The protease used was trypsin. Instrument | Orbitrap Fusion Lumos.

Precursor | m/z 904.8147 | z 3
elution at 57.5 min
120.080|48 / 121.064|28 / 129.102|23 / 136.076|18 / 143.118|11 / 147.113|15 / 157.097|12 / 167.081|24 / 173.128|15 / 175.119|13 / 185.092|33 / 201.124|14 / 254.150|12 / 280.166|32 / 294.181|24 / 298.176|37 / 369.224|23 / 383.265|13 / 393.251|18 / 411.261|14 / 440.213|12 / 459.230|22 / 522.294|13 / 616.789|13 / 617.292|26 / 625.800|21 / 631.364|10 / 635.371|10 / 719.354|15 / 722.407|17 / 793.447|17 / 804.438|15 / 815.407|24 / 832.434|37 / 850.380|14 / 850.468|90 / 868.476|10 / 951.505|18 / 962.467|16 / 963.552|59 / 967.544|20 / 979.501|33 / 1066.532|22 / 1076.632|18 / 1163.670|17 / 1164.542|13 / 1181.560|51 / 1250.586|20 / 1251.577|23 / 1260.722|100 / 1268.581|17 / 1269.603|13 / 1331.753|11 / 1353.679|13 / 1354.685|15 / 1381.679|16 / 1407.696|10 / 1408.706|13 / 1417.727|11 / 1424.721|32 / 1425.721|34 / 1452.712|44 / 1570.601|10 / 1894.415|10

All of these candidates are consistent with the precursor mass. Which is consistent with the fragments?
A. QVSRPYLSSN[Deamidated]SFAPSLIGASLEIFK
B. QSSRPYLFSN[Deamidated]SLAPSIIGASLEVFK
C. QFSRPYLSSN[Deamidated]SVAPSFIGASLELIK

Choice B (QSSRPYLFSN[Deamidated]SLAPSIIGASLEVFK). Count of matched b and y ions: 2 for A, 22 for B and 6 for C.

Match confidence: confident
Peak labels: 120.080 [Imm-F] | 129.102 [y1-H2O] | 136.076 [Imm-Y] | 147.113 [y1] | 157.097 [internal PS-CO] | 167.081 [internal PS-H2O] | 173.128 [internal SL-CO] | 185.092 [internal PS] | 201.124 [internal SL] | 280.166 [internal PSI-H2O] | 294.181 [y2] | 298.176 [internal PSI] | 393.251 [y3] | 411.261 [internal PSII] | 459.230 [b4] | 522.294 [y4] | 625.800 [b11-H2O++] | 635.371 [y5] | 719.354 [b6] | 722.407 [y6] | 793.447 [y7] | 804.438 [a7] | 815.407 [b7-NH3] | 832.434 [b7] | 850.468 [y8] | 951.505 [a8] | 962.467 [b8-NH3] | 963.552 [y9] | 979.501 [b8] | 1066.532 [b9] | 1076.632 [y10] | 1163.670 [y11] | 1164.542 [b10-NH3] | 1181.560 [b10] | 1250.586 [b11-H2O] | 1251.577 [b11-NH3] | 1260.722 [y12] | 1268.581 [b11] | 1331.753 [y13] | 1353.679 [a12] | 1354.685 [a12 iso1] | 1381.679 [b12] | 1424.721 [a13] | 1425.721 [a13 iso1] | 1452.712 [b13]